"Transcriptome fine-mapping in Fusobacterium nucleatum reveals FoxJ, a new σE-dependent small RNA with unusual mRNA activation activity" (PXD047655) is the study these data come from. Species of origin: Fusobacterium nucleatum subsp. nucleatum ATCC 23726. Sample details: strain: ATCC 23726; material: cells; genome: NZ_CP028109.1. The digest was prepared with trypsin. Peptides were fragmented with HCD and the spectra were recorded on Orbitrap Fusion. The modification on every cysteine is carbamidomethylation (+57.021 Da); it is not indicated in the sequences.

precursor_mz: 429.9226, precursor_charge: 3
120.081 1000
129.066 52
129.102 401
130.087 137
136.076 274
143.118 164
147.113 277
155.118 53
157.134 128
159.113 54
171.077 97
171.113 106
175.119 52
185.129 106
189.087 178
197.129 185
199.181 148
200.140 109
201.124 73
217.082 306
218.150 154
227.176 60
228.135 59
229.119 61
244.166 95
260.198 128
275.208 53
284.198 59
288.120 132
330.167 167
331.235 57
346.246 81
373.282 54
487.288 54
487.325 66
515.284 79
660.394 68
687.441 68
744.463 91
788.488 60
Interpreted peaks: 129.102 -> y1-H2O, 130.087 -> y1-NH3, 147.113 -> y1, 200.140 -> y2-H2O, 201.124 -> y2-NH3, 218.150 -> y2, 331.235 -> y3, 487.288 -> y9^2+, 515.284 -> b5, 660.394 -> y6
Proposed sequence: KVSEALTDLIAK
Assignment confidence: confident
Alternatives: n/a
PTMs: none
Molecular formula: C57H102N14O19
Bonds covered: 6 of 11
Measured neutral mass: 1286.746 Da
Residues the ladder does not order: K1-S3, E4-A5, T7-L9